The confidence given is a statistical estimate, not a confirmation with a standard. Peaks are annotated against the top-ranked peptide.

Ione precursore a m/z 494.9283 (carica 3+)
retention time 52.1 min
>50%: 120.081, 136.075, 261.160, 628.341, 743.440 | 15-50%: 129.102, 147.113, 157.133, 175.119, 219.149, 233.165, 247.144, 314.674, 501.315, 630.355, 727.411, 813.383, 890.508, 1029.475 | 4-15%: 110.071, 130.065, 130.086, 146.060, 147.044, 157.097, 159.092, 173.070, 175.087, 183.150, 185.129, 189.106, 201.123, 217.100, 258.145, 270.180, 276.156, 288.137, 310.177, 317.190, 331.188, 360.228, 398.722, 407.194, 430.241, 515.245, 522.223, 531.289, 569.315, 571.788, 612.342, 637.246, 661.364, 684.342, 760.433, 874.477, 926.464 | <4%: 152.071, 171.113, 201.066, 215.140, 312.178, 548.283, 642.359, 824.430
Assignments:
175.119  y1
312.178  y2
569.315  y5
684.342  y6
813.383  y7
407.194  y7²⁺
926.464  y8
1029.475  y9
515.245  y9²⁺
571.788  y10²⁺
157.097  b2
270.180  b3
276.156  y5-H2O²⁺
129.102  a2
110.071  immonium H
Rank 1: GVIALCIEDGSIHR
Confidence in the match: 99%
Modifications: none
Formula: C63H107N19O20S
Calculated monoisotopic mass: 1481.7660 Da
Share of listed intensity explained: 17%
Cleavages seen: 10 of 13
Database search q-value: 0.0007
Measured neutral mass: 1481.763 Da
Order not shown by the fragments: G1-V2, G10-I12

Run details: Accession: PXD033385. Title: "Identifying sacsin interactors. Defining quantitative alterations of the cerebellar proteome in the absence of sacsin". Species in the dataset: Homo sapiens and Mus musculus. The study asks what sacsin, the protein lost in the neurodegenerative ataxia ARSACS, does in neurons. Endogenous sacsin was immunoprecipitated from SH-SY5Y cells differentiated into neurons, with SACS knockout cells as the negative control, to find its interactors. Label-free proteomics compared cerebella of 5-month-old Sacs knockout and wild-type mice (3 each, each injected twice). Experimental condition: strain: C57BL/6; material: cerebellum; genotype: wild type; extract: whole tissue lysate (8 M urea); method: Orbitrap Exploris 480. The digest was prepared with trypsin. Precursors were fragmented using HCD.